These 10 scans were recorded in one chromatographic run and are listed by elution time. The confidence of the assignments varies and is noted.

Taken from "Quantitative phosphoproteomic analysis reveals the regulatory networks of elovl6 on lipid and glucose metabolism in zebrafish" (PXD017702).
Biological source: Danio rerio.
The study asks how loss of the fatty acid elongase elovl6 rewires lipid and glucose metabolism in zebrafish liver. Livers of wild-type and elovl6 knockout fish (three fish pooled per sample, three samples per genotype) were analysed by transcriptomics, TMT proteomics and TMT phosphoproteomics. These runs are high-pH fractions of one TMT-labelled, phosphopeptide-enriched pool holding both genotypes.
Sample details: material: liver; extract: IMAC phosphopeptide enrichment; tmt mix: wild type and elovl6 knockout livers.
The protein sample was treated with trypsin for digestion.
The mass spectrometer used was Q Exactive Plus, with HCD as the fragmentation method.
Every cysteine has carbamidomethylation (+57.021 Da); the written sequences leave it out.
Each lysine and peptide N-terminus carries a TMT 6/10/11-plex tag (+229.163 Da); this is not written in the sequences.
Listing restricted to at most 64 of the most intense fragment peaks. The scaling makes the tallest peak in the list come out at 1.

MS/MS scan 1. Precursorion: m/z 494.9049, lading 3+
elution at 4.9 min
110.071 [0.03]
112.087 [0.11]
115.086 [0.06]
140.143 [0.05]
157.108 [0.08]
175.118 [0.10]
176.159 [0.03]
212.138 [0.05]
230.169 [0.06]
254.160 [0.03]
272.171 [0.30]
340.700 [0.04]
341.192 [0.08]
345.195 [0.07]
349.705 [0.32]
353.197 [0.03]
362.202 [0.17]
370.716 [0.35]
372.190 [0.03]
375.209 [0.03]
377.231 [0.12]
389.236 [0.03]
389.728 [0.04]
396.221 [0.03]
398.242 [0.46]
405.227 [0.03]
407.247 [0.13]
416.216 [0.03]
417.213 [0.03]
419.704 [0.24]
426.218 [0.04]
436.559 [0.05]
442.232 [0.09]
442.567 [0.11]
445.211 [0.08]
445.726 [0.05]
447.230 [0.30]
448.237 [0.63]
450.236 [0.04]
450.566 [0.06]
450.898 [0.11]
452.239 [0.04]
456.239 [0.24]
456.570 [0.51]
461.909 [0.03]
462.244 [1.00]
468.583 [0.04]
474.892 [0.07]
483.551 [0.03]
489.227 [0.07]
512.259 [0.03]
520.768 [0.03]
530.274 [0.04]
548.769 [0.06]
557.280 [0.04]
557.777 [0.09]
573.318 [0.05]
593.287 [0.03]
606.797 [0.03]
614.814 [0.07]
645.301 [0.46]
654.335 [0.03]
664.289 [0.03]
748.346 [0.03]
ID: DGQDSRRS(ph)PR (confidence 95%)
Peak annotations: 112.087 (imm R-NH3) | 157.108 (y(1)-H2O) | 175.118 (y(1)) | 230.169 (tag ion) | 254.160 (y(2)-H2O) | 272.171 (y(2)) | 341.192 (y(3)-H3PO4) | 345.195 (b(1)) | 370.716 (y(6)-H3PO4++) | 419.704 (y(6)++) | 462.244 (prec-H3PO4+++) | 489.227 (prec-NH3+++) | 512.259 (b(3)-H2O) | 520.768 (y(9)-H3PO4++) | 530.274 (b(3)) | 557.280 (b(8)-H3PO4++) | 645.301 (b(4))

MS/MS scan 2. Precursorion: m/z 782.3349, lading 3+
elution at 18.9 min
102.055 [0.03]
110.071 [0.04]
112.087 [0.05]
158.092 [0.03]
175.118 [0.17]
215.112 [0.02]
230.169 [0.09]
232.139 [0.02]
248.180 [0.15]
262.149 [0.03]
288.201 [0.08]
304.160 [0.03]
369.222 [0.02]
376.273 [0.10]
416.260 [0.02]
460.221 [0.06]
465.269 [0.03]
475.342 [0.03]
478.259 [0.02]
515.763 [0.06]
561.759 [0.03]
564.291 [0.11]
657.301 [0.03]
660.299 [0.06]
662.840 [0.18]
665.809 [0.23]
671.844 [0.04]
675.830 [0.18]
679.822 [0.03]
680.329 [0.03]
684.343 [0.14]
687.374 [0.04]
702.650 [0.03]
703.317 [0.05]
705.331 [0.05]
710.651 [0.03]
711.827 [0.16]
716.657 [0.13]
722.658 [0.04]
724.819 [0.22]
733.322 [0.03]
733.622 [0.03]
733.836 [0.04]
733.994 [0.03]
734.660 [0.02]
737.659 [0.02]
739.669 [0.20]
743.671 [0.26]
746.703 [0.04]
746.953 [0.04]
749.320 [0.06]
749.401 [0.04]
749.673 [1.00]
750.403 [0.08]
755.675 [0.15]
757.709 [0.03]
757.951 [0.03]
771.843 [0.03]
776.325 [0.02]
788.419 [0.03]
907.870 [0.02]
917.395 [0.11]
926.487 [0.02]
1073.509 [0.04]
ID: DDAETSS(ph)PQREDCEALGR (confidence 80%) / DDAETS(ph)SPQREDCEALGR (confidence 10%) / DDAET(ph)SSPQREDCEALGR (confidence 5%)
Peak annotations, taking the likeliest candidate: 102.055 (imm E) | 112.087 (imm R-NH3) | 158.092 (y(1)-NH3) | 175.118 (y(1)) | 215.112 (y(2)-NH3) | 230.169 (tag ion) | 232.139 (y(2)) | 416.260 (y(4)) | 460.221 (b(2)) | 657.301 (y(11)-NH3++) | 660.299 (b(4)) | 665.809 (y(11)++) | 705.331 (y(6)) | 749.673 (prec-H3PO4+++) | 771.843 (b(12)-H3PO4++) | 776.325 (prec-H2O+++) | 907.870 (y(15)++) | 917.395 (b(7)-H3PO4)

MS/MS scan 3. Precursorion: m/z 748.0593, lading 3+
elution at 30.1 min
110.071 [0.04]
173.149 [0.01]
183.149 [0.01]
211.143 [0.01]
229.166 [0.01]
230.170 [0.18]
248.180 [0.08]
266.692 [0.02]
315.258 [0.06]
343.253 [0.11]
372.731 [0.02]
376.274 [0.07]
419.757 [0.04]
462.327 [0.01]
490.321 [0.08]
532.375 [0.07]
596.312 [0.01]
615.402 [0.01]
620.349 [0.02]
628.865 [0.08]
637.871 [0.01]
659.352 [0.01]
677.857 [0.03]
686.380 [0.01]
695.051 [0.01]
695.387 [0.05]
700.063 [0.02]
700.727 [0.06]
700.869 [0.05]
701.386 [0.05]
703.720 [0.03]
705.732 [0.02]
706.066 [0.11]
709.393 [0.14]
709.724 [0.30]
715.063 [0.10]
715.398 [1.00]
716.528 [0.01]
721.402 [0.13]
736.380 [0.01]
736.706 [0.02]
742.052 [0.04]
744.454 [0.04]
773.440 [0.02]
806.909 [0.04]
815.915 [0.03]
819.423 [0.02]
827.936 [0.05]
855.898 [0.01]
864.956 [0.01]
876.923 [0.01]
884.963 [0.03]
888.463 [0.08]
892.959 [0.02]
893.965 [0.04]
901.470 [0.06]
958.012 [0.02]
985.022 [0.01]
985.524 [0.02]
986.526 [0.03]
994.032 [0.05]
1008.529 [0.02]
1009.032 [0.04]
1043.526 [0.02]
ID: IFPGEDVSSRT(ph)PDRK (confidence 90%) / IFPGEDVSS(ph)RTPDRK (confidence 5%) / IFPGEDVS(ph)SRTPDRK (confidence 5%)
Peak annotations, taking the likeliest candidate: 230.170 (tag ion) | 266.692 (y(2)++) | 315.258 (a(1)) | 343.253 (b(1)) | 372.731 (y(4)++) | 376.274 (y(1)) | 462.327 (a(2)) | 490.321 (b(2)) | 532.375 (y(2)) | 628.865 (y(9)-H3PO4++) | 659.352 (b(10)++) | 677.857 (y(9)++) | 686.380 (y(10)-H3PO4++) | 700.869 (b(11)-H3PO4++) | 715.398 (prec-H3PO4+++) | 742.052 (prec-H2O+++) | 744.454 (y(4)) | 773.440 (b(5)) | 806.909 (b(13)-H3PO4++) | 827.936 (y(13)-H3PO4++) | 855.898 (b(13)++) | 876.923 (y(13)++) | 884.963 (b(14)-H3PO4++) | 888.463 (b(6)) | 901.470 (y(14)-H3PO4++)

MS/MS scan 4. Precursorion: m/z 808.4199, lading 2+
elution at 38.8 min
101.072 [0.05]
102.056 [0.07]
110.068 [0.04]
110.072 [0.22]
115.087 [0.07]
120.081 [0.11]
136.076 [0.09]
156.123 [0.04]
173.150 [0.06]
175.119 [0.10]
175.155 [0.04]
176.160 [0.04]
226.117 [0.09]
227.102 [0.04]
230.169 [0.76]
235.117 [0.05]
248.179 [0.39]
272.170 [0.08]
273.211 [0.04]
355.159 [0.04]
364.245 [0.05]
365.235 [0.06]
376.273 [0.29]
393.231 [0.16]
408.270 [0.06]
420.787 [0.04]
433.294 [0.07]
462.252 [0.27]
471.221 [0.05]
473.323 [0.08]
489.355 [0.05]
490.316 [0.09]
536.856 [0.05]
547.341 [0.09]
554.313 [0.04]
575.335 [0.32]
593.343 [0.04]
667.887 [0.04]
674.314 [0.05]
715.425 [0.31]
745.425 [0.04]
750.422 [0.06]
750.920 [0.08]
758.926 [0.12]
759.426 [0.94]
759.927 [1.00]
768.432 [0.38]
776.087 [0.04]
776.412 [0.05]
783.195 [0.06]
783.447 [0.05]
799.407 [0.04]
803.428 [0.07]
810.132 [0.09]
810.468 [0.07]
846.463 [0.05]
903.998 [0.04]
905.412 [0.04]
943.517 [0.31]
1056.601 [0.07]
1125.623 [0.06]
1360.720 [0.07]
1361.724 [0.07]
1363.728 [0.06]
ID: YS(ph)LPMPQGGK (confidence 99%)
Peak annotations: 101.072 (imm Q) | 136.076 (imm Y) | 230.169 (tag ion) | 365.235 (a(1)) | 376.273 (y(1)) | 393.231 (b(1)) | 433.294 (y(2)) | 462.252 (b(2)-H3PO4) | 490.316 (y(3)) | 575.335 (b(3)-H3PO4) | 715.425 (y(5)) | 759.426 (prec-H3PO4++) | 759.927 (prec-H3PO4++ 13C) | 799.407 (prec-H2O++) | 803.428 (b(5)-H3PO4) | 846.463 (y(6)) | 943.517 (y(7)) | 1056.601 (y(8)) | 1125.623 (y(9)-H3PO4)

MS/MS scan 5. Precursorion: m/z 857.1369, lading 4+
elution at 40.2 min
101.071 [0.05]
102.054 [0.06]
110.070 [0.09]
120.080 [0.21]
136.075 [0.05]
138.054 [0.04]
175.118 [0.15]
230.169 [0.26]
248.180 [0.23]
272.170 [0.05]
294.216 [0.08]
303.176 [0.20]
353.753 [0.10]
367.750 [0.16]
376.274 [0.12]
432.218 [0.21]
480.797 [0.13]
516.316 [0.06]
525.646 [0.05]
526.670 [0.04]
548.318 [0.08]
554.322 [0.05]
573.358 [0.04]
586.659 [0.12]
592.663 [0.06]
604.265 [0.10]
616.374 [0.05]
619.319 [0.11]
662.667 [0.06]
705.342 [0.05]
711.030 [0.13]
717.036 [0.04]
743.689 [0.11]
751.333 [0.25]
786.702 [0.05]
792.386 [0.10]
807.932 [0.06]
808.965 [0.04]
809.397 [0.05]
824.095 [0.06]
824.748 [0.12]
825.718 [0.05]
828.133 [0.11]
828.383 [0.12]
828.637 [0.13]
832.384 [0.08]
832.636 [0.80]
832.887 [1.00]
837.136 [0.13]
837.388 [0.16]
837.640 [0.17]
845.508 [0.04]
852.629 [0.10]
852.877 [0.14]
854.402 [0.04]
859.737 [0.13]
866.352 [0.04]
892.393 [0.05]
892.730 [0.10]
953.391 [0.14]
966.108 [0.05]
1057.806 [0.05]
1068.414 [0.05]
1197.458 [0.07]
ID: KFPEALSWRS(ph)DEEDEDSDFGDEQR (confidence 85%) / KFPEALS(ph)WRSDEEDEDSDFGDEQR (confidence 15%)
Peak annotations, taking the likeliest candidate: 101.071 (imm Q) | 102.054 (imm E) | 120.080 (imm F) | 175.118 (y(1)) | 230.169 (tag ion) | 294.216 (b(1)++) | 303.176 (y(2)) | 367.750 (b(2)++) | 432.218 (y(3)) | 480.797 (b(4)++) | 516.316 (b(5)++) | 604.265 (y(5)) | 616.374 (b(7)++) | 619.319 (b(11)+++) | 705.342 (b(13)+++) | 743.689 (b(14)+++) | 751.333 (y(6)) | 786.702 (b(15)+++) | 832.636 (prec-H3PO4++++) | 832.887 (prec-H3PO4++++ 13C) | 852.629 (prec-H2O++++) | 852.877 (prec-NH3++++) | 866.352 (y(7)) | 892.393 (b(18)+++) | 892.730 (b(18)+++ 13C) | 953.391 (y(8)) | 1068.414 (y(9)) | 1197.458 (y(10))

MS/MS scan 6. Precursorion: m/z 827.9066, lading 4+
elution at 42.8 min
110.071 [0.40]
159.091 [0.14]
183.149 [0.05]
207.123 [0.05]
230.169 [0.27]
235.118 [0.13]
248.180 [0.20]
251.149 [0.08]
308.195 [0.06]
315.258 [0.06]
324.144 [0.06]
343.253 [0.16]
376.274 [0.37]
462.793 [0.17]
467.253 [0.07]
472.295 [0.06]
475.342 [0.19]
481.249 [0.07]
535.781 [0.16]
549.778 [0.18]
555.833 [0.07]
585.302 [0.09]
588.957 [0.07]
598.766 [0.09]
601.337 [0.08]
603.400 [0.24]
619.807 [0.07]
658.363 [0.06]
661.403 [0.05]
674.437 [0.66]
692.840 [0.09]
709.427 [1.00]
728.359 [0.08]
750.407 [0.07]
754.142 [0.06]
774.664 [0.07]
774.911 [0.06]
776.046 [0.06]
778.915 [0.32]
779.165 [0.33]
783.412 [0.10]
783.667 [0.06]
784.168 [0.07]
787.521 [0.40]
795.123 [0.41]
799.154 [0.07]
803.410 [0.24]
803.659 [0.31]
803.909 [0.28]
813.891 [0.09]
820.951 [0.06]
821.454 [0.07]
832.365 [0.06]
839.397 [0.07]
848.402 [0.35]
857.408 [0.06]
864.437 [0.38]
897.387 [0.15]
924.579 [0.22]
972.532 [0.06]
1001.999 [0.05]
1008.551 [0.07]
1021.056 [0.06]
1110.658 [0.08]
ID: LEEGHS(ph)PHASGAAGNS(ph)PPLWHLAQVK (confidence 99%)
Peak annotations: 110.071 (imm H) | 159.091 (imm W) | 207.123 (int PH-CO) | 230.169 (tag ion) | 235.118 (int PH) | 251.149 (int HL) | 308.195 (int PPL) | 315.258 (a(1)) | 324.144 (int WH) | 343.253 (b(1)) | 376.274 (y(1)) | 462.793 (y(6)++) | 472.295 (b(2)) | 475.342 (y(2)) | 481.249 (b(7)-H3PO4++) | 549.778 (b(8)-H3PO4++) | 555.833 (y(7)++) | 585.302 (b(9)-H3PO4++) | 598.766 (b(8)++) | 601.337 (b(3)) | 603.400 (y(3)) | 658.363 (b(4)) | 674.437 (y(4)) | 692.840 (b(12)-H3PO4++) | 709.427 (y(10)++) | 728.359 (b(13)-H3PO4++) | 787.521 (y(5)) | 803.410 (prec-H3PO4++++) | 803.659 (prec-H3PO4++++ 13C) | 803.909 (prec-H3PO4++++ 13C2) | 813.891 (b(15)-H3PO4++) | 864.437 (b(6)-H3PO4) | 897.387 (b(16)-H3PO4++) | 924.579 (y(6)) | 972.532 (y(17)-H3PO4++) | 1110.658 (y(7))

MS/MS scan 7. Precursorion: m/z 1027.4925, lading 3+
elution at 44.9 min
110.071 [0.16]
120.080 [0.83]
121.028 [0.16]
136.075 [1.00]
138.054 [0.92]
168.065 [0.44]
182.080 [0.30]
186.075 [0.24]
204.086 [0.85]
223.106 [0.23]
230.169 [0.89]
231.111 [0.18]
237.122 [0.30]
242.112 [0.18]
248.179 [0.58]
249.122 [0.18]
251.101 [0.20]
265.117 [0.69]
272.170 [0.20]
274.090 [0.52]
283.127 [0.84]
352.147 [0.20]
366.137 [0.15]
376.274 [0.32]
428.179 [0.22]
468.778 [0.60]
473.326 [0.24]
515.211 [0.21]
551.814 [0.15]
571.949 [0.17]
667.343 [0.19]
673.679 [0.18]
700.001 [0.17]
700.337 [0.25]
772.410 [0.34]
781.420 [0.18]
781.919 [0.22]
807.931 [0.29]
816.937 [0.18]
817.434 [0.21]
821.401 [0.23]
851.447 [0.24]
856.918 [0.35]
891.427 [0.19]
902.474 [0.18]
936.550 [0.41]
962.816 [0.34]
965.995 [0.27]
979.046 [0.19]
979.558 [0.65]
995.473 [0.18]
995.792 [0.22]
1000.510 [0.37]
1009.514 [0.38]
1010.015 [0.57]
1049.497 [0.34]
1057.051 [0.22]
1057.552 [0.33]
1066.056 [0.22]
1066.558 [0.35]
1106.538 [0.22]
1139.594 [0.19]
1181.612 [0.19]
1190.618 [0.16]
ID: GEYKPS(ph)GQAGQASTQSLFTASYTY (confidence 90%)
Peak annotations: 120.080 (imm F) | 136.075 (imm Y) | 182.080 (y(1)) | 230.169 (tag ion) | 265.117 (y(2)-H2O) | 283.127 (y(2)) | 352.147 (int SYT) | 428.179 (y(3)-H2O) | 468.778 (b(4)++) | 515.211 (y(4)-H2O) | 551.814 (b(6)-H3PO4++) | 772.410 (b(11)-H3PO4++) | 807.931 (b(12)-H3PO4++) | 821.401 (b(11)++) | 851.447 (b(13)-H3PO4++) | 856.918 (b(12)++) | 891.427 (b(13)-H2O++) | 936.550 (b(4)) | 965.995 (b(15)-H3PO4++) | 1009.514 (b(16)-H3PO4++) | 1010.015 (b(16)-H3PO4++ 13C) | 1049.497 (b(16)-H2O++) | 1066.056 (b(17)-H3PO4++) | 1066.558 (b(17)-H3PO4++ 13C) | 1106.538 (b(17)-NH3++) | 1139.594 (b(18)-H3PO4++)

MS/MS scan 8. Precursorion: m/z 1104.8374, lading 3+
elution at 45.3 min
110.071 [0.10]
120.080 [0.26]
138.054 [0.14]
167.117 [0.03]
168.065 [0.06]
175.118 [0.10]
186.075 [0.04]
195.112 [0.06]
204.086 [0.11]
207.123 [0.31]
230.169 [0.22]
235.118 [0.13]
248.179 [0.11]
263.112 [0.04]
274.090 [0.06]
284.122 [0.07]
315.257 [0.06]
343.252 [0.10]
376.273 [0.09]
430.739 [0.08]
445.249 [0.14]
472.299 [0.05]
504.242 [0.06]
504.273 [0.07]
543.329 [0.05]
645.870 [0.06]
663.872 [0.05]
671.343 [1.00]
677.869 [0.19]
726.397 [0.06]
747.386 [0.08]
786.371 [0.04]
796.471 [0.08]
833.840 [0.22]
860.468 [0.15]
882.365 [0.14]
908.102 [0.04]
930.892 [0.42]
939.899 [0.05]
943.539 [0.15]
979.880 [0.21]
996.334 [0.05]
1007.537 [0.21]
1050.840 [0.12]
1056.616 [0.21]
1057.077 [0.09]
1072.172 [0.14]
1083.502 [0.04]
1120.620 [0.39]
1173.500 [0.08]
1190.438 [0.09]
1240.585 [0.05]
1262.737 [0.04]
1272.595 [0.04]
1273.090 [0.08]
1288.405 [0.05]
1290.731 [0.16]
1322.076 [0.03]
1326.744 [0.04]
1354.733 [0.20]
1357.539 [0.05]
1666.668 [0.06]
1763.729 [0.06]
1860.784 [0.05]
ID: IEAM(ox)GLFLPHPPPPDS(ph)DEEEDPEGAAAR (confidence 99%)
Peak annotations: 110.071 (imm H) | 120.080 (imm F) | 167.117 (int PP-CO) | 175.118 (y(1)) | 195.112 (int PP) | 207.123 (int PH-CO) | 230.169 (tag ion) | 235.118 (int PH) | 284.122 (int PEG) | 315.257 (a(1)) | 343.252 (b(1)) | 445.249 (y(5)) | 472.299 (b(2)) | 504.242 (int PPPPD) | 543.329 (b(3)) | 671.343 (y(7)) | 677.869 (b(10)++) | 726.397 (b(11)++) | 747.386 (b(5)) | 786.371 (y(8)) | 796.471 (b(6)-CH4SO) | 833.840 (y(16)-H3PO4++) | 860.468 (b(6)) | 882.365 (y(17)-H3PO4++) | 930.892 (y(18)-H3PO4++) | 943.539 (b(7)-CH4SO) | 979.880 (y(18)++) | 1007.537 (b(7)) | 1056.616 (b(8)-CH4SO) | 1072.172 (prec-H3PO4+++) | 1083.502 (prec-CH4SO+++) | 1120.620 (b(8)) | 1173.500 (y(11)) | 1272.595 (b(21)-H3PO4++) | 1273.090 (b(21)-H3PO4++ 13C) | 1290.731 (b(10)-CH4SO) | 1326.744 (a(10)) | 1354.733 (b(10)) | 1357.539 (y(13)-H3PO4) | 1666.668 (y(16)-H3PO4) | 1763.729 (y(17)-H3PO4) | 1860.784 (y(18)-H3PO4)

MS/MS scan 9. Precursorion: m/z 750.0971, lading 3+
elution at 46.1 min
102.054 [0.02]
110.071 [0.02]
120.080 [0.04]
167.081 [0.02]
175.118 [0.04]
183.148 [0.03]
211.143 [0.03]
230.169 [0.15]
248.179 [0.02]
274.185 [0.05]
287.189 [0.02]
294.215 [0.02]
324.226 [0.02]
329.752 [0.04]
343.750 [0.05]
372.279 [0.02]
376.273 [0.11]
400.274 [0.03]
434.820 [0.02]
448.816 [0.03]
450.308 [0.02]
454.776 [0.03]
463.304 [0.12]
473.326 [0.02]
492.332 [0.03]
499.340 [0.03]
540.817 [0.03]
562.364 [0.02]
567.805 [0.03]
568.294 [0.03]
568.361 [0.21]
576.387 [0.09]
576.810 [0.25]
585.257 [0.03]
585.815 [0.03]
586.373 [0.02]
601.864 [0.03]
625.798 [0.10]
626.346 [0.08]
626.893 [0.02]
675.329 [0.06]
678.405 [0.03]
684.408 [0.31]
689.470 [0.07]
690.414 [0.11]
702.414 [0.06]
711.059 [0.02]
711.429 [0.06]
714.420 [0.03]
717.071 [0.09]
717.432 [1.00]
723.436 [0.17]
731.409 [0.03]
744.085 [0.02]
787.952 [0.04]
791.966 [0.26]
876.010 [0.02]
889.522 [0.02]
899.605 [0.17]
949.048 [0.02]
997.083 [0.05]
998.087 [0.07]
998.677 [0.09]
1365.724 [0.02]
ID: GLVS(ph)PSREDVPIILSK (confidence 95%)
Peak annotations: 102.054 (imm E) | 183.148 (int PI-CO) | 211.143 (int PI) | 230.169 (tag ion) | 287.189 (b(1)) | 324.226 (int PII) | 372.279 (a(2)) | 376.273 (y(1)) | 400.274 (b(2)) | 450.308 (y(6)++) | 454.776 (b(7)-H3PO4++) | 463.304 (y(2)) | 499.340 (b(3)) | 568.361 (b(4)-H3PO4) | 576.387 (y(3)) | 576.810 (b(9)-H3PO4++) | 585.257 (int PSRED) | 625.798 (b(9)++) | 626.346 (b(10)-H3PO4++) | 675.329 (b(10)++) | 689.470 (y(4)) | 717.432 (prec-H3PO4+++) | 731.409 (b(12)-H3PO4++) | 744.085 (prec-H2O+++) | 787.952 (b(13)-H3PO4++) | 791.966 (y(12)++) | 876.010 (y(14)-H3PO4++) | 899.605 (y(6)) | 998.677 (y(7))

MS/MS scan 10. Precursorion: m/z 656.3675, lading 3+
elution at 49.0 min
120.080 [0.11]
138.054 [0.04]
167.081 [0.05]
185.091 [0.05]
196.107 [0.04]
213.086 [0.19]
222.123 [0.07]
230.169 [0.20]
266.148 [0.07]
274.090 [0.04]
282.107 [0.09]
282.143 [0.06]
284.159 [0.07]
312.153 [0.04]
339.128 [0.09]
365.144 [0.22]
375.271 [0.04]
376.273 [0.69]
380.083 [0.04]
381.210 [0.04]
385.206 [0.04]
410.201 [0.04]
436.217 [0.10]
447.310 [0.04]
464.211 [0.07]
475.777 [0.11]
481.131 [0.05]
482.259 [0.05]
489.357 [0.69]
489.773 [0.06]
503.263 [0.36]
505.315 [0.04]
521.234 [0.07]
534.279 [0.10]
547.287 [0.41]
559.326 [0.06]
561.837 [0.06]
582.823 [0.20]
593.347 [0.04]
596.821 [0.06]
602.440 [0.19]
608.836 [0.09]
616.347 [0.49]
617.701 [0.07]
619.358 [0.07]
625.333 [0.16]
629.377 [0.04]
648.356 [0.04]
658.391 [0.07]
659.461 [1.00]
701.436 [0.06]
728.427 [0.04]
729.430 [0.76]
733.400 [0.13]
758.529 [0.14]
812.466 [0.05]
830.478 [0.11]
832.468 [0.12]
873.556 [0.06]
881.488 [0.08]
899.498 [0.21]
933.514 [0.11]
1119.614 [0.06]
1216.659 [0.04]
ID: ASDILTS(ph)PDVGLLK (confidence 98%)
Peak annotations: 185.091 (int PD-CO) | 213.086 (int PD) | 230.169 (tag ion) | 312.153 (int PDV) | 376.273 (y(1)) | 380.083 (int S(ph)PD) | 385.206 (int DVGL) | 481.131 (int TS(ph)PD) | 482.259 (int PDVGL) | 489.357 (y(2)) | 503.263 (b(3)) | 602.440 (y(3)) | 616.347 (b(4)) | 659.461 (y(4)) | 701.436 (a(5)) | 729.430 (b(5)) | 758.529 (y(5)) | 812.466 (b(6)-H2O) | 830.478 (b(6)) | 873.556 (y(6)) | 899.498 (b(7)-H3PO4)